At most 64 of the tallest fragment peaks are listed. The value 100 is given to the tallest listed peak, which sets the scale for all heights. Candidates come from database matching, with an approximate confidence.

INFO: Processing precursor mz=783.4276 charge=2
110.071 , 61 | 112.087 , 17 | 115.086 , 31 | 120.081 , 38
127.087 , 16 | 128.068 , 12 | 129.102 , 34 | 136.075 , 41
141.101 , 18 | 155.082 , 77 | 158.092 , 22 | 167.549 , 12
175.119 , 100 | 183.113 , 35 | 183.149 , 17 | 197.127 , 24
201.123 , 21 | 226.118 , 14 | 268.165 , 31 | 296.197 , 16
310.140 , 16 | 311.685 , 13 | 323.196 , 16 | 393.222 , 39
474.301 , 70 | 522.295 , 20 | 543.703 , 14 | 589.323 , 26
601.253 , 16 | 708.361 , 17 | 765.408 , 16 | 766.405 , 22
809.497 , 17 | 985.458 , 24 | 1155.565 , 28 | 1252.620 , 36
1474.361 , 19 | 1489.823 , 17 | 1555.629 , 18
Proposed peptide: VTLPGLYNSLDAFR 99%
Chemical formula: C72H112N18O21
Monoisotopic mass: 1564.8249 Da
Protein match: AAA+ ATPase domain-containing protein (CHLRE_16g685450v5, A0A2K3CUR8)
Species: Chlamydomonas reinhardtii
Residues the ladder does not order: V1-T2, G5-L6, Y7-N8, S9-D11, A12-F13
Peak labels:
ion	m/z
y1	175.119
imm(Y)	136.075
y3	393.222
imm(F)	120.081
y11	1252.620
b2-H2O	183.113
int. LPG	268.165
y10	1155.565
y8	985.458
y1-NH3	158.092
b2	201.123
y6	708.361
imm(R-NH3)	112.087
b3-H2O	296.197

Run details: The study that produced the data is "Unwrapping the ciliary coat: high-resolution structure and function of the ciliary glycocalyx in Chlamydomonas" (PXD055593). Sample origin: Chlamydomonas reinhardtii. Recorded for this sample: strain: M32; genotype: wild type; material: isolated cilia. enzyme=trypsin. Fragmentation by HCD; spectra measured on Q Exactive HF.